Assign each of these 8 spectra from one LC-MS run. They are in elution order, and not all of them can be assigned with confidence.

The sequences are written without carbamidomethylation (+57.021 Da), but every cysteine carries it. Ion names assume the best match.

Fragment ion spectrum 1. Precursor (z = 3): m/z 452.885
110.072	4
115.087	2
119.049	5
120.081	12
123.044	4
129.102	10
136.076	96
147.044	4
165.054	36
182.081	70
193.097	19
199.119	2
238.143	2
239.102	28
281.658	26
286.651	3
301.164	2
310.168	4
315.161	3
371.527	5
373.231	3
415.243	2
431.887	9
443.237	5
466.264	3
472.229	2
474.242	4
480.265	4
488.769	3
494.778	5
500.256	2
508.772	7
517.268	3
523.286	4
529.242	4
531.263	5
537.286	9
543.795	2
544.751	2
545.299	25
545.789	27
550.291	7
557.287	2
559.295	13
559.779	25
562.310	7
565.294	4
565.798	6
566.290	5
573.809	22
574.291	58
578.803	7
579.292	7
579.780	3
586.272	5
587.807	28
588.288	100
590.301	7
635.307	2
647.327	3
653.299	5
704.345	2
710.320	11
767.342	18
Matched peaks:
588.288,b14 2+
136.076,immonium Y
182.081,y1
239.102,y2
559.779,b13 2+
767.342,y9
120.081,immonium F
710.320,y8
590.301,b6
562.310,a6
653.299,y7
443.237,b5
531.263,b12 2+
474.242,b10 2+
286.651,b6-H2O 2+
579.780,b14-NH3 2+
647.327,b7
315.161,b7-H2O 2+
301.164,int(GSR)
704.345,b8
415.243,a5
635.307,y14 2+
Candidate sequences:
#1 SGR[Dimethyl]GGFGGSRGGGGY (prob. 80%)

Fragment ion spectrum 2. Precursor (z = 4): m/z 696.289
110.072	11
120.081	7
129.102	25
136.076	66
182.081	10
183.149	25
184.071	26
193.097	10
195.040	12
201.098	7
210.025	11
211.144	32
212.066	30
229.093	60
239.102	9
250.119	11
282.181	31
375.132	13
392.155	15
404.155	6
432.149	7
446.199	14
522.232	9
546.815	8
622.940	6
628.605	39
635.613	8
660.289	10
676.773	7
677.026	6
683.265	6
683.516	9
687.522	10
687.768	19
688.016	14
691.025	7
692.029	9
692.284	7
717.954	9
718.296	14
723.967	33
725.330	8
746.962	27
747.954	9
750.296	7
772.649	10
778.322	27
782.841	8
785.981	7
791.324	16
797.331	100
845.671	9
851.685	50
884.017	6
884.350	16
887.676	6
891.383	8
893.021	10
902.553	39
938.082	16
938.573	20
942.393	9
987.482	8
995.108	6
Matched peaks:
797.331,y22 3+
136.076,immonium Y
229.093,b2
851.685,y23 3+
628.605,y17 3+
723.967,y20 3+
212.066,b2-NH3
778.322,y21 3+
392.155,b3
446.199,y9 2+
375.132,b3-NH3
110.072,immonium H
182.081,y1
239.102,y2
522.232,y14 3+
942.393,y17 2+
891.383,y9
725.330,y13 2+
782.841,y14 2+
120.081,immonium F
201.098,a2
432.149,b4-NH3
Candidate sequences:
#1 NNYGYGNDGFDDRMRDGRGMGGHGY selected as M+1 (prob. 90%)

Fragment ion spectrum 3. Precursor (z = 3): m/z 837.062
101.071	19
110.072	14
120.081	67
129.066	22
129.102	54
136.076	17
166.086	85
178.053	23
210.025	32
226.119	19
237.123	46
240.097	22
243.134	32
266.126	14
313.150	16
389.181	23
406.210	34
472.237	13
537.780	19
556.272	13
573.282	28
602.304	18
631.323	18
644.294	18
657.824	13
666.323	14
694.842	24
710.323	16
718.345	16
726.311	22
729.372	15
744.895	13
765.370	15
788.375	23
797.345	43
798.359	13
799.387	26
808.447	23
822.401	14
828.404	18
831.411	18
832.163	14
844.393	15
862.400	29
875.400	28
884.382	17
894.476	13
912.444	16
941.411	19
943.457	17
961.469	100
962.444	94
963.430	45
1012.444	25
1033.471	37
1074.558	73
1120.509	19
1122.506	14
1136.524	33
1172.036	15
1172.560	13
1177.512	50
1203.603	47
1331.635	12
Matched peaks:
961.469,b9
962.444,y9
166.086,y1
1074.558,b10
120.081,immonium F
1177.512,y12
1203.603,b11
237.123,y2
1033.471,y10
406.210,b3
1136.524,b22 2+
243.134,int(LE)
862.400,b8
875.400,y8
573.282,y5
694.842,b13 2+
788.375,y7
389.181,b3-NH3
226.119,int(PQ)
537.780,b10 2+
1120.509,y11
101.071,immonium Q
644.294,y13-H2O 2+
602.304,b11 2+
631.323,b5
136.076,immonium Y
943.457,b9-H2O
313.150,int(PQS)
718.345,b6
844.393,b8-H2O
765.370,b15-NH3 2+
1172.036,b23 2+
666.323,b12 2+
266.126,int(QH)
110.072,immonium H
657.824,b12-NH3 2+
472.237,b9-H2O 2+
556.272,int(PQSGSV)
1331.635,b12
Candidate sequences:
#1 KYNPQSGSVLEQGSASSSQHQAAF selected as M+1 (prob. 99%)

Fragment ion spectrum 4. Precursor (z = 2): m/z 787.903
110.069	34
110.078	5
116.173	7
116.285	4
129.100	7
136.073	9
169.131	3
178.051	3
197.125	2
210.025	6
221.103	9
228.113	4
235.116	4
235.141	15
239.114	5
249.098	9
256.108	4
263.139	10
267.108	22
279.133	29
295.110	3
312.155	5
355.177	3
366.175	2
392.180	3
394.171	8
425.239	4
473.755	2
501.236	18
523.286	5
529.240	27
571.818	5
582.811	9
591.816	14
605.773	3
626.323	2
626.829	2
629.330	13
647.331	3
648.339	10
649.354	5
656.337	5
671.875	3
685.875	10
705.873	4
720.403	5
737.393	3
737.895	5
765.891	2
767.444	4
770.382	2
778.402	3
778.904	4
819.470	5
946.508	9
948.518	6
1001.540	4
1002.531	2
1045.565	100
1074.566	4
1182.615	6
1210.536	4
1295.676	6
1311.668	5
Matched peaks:
1045.565,y9
110.069,immonium H
279.133,y2
529.240,b4
267.108,int(EH)
235.141,a2
591.816,y10 2+
263.139,b2
648.339,b11 2+
249.098,int(EH-H2O)
582.811,y10-H2O 2+
136.073,immonium Y
948.518,y8
1295.676,b11
1182.615,y10
819.470,y7
1311.668,y11
523.286,y9 2+
239.114,int(EH-CO)
720.403,y6
656.337,y11 2+
778.904,precursor-H2O 2+ M+1
705.873,y12 2+
235.116,int(HP)
392.180,b3
647.331,y11-H2O 2+
778.402,precursor-H2O 2+
366.175,int(VEH)
Candidate sequences:
#1 YVEHPEVARLTPY selected as M+1 (prob. 99%)

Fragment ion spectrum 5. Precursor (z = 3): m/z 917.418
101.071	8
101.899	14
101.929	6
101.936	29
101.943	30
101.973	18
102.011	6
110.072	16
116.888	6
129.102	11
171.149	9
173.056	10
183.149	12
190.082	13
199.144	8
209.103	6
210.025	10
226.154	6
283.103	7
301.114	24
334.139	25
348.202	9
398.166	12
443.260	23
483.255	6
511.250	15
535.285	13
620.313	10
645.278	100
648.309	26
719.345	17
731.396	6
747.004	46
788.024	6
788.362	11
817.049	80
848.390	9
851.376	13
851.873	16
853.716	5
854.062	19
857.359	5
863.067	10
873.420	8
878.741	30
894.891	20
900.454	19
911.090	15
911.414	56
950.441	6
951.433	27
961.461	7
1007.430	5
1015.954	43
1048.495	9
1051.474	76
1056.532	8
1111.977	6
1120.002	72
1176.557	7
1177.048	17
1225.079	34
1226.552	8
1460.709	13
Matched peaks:
645.278,y9 2+
817.049,y20 3+
1051.474,y17 2+
1120.002,y18 2+
911.414,precursor-NH3 3+
1015.954,y16 2+
1225.079,y20 2+
878.741,y22 3+
951.433,y15 2+
648.309,b6
301.114,b3
894.891,y14 2+
719.345,b7
110.072,immonium H
851.873,y13 2+ M+1
911.090,precursor-H2O 3+
511.250,b5
851.376,y13 2+
1460.709,b14
398.166,b4
620.313,a6
173.056,b2
348.202,int(PIH)
1048.495,b10
848.390,b8
101.071,immonium Q
283.103,b3-H2O
483.255,a5
209.103,int(HA)
Candidate sequences:
#1 N[Deamidated]GQPIHAELSPVTDFREACCRQY selected as M+1 (prob. 90%)

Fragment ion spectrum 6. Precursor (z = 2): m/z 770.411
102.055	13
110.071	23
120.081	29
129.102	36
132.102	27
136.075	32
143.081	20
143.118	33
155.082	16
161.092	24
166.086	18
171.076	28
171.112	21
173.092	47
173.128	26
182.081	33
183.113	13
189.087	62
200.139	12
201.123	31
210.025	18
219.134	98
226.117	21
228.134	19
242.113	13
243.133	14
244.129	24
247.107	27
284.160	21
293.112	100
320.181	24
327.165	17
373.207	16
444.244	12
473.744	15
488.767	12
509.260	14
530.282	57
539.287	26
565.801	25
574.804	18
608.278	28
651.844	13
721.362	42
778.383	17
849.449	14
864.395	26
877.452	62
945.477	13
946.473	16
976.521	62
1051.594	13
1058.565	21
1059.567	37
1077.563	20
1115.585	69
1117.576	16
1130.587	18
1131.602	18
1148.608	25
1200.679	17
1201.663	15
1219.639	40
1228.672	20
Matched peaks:
219.134,y2
976.521,b9
189.087,int(TS)
877.452,b8
530.282,b10-H2O 2+
173.092,int(TA)
721.362,b6
1219.639,b12
143.118,int(LG-CO)
201.123,y2-H2O
171.076,int(TS-H2O)
608.278,b5
132.102,y1
539.287,b10 2+
1148.608,b11
565.801,b11-H2O 2+
320.181,y3
244.129,int(TAA)
161.092,int(TS-CO)
110.071,immonium H
226.117,int(TAA-H2O)
171.112,int(LG)
143.081,int(AA)
1077.563,b10
228.134,b2
574.804,b11 2+
1130.587,b11-H2O
778.383,b7
373.207,y4-H2O
155.082,int(TA-H2O)
651.844,b13-H2O 2+
444.244,y5-H2O
488.767,b9 2+
200.139,a2
Candidate sequences:
#1 LNDQHLGVVTAATSL selected as M+1 (prob. 99%)

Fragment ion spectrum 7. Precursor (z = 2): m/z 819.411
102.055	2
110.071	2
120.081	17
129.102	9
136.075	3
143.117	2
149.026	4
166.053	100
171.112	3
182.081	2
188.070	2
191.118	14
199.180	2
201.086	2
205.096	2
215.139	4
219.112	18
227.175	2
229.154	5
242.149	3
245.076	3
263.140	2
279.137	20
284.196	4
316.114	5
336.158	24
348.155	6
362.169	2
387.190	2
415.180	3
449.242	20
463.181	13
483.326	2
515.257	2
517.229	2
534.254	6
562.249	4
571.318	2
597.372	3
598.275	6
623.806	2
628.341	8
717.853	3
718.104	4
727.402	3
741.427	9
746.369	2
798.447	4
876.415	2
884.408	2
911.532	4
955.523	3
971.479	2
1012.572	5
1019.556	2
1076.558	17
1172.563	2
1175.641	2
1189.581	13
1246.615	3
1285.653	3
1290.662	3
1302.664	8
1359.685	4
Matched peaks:
166.053,y1
336.158,y3
449.242,y4
279.137,y2
219.112,b2
120.081,immonium F
191.118,a2
1189.581,b12
463.181,b4
1302.664,b13
534.254,a5
348.155,b3
316.114,int(AED)
1012.572,y11-CH4SO
1359.685,b14
562.249,b5
284.196,int(IIG)
215.139,y2-CH4SO
245.076,int(ED)
171.112,int(IG)
242.149,int(GAI)
1290.662,y13
415.180,int(AEDV)
1019.556,y10
1175.641,y12
102.055,immonium E
143.117,int(IG-CO)
201.086,int(AE)
1172.563,b12-NH3
199.180,int(II-CO)
227.175,int(II)
Candidate sequences:
#1 FAEDVGSNKGAIIGLM[Oxidation] (prob. 99%)
Peptide ends: one end was not made by the enzyme

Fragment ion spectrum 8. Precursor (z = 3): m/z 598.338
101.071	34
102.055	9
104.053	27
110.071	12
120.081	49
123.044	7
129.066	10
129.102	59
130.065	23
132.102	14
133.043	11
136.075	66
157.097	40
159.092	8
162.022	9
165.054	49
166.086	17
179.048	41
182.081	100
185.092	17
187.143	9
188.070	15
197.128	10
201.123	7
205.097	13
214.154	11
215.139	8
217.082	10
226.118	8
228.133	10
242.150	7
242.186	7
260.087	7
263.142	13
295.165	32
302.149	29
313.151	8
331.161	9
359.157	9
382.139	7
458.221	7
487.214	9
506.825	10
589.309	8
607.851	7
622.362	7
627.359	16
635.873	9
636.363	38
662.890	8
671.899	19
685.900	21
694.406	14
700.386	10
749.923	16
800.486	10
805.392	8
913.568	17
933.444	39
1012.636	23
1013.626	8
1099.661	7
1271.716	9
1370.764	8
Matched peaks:
182.081,y1
136.075,immonium Y
636.363,b12 2+
101.071,immonium Q
295.165,y2
1012.636,b9
685.900,b13 2+
913.568,b8
627.359,b12-H2O 2+
749.923,b14 2+
800.486,b7
506.825,b9 2+
1271.716,b12
102.055,immonium E
359.157,int(VSN[Deamidated]G)
1099.661,b10
242.186,b2
260.087,int(SN[Deamidated]G)
607.851,b11 2+
Candidate sequences:
#1 KIKITSELVSN[Deamidated]GVQIY (prob. 98%)

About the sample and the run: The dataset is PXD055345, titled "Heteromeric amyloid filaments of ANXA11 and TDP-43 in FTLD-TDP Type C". The specimen is from Homo sapiens. Sample conditions: material: prefrontal cortex, sarkosyl-insoluble filament extract; clinical group: FTLD-TDP type C; extract: sarkosyl-insoluble, chymotrypsin digest; fraction: 4. The proteins were cleaved with chymotrypsin. Spectra were acquired by HCD fragmentation; the instrument was Q Exactive Plus.